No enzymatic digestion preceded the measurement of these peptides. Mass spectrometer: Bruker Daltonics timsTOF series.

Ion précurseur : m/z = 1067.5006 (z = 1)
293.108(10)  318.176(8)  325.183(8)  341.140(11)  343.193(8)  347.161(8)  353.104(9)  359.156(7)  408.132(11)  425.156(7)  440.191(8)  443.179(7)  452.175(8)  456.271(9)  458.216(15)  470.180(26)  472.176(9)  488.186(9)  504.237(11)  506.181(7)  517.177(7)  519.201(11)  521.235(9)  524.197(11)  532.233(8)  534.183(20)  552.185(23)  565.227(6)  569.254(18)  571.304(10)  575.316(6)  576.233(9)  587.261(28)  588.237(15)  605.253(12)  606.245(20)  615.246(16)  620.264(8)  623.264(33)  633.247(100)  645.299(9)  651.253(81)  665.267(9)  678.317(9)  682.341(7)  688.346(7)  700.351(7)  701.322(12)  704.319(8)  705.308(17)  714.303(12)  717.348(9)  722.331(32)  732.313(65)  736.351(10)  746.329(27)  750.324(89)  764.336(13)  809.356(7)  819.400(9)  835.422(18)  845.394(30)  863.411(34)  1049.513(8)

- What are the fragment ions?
  318.18 (y2 +LW), 293.11 (b2 +YE), 408.13 (b3 +D), 552.19 (b5 +GS), 651.25 (b6 +V), 750.32 (b7 +V), 863.41 (b8 +L), 633.25 (b6-18), 732.31 (b7-18), 845.39 (b8-18), 524.20 (a5), 623.26 (a6), 722.33 (a7), 343.19 (int. GSVV), 359.16 (int. DGSV)

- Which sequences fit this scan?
  1. YEDGSVVLW, confident, 99%